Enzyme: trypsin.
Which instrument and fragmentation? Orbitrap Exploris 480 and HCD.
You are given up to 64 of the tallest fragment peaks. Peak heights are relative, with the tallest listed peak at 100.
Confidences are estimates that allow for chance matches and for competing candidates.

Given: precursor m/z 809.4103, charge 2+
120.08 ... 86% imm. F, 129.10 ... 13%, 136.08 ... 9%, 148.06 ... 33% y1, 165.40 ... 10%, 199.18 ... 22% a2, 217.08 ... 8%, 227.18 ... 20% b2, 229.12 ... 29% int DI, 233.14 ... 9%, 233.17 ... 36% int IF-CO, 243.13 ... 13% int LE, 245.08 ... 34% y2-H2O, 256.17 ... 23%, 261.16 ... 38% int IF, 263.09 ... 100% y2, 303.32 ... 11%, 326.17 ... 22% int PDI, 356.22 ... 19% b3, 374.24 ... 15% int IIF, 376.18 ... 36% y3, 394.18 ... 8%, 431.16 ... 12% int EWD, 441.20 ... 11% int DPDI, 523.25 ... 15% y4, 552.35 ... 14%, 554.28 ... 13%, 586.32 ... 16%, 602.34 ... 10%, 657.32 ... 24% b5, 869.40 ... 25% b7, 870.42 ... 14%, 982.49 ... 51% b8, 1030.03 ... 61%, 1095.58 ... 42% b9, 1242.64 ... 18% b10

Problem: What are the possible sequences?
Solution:
- LLEWDPDIIFIDE, probability 99%

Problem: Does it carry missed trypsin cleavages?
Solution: No missed sites.

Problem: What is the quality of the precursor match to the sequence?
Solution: Using the theoretical m/z of 809.4060, one obtains an error of +5.3 ppm.

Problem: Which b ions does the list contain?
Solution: b2, b3, b5, b7, b8, b9 and b10.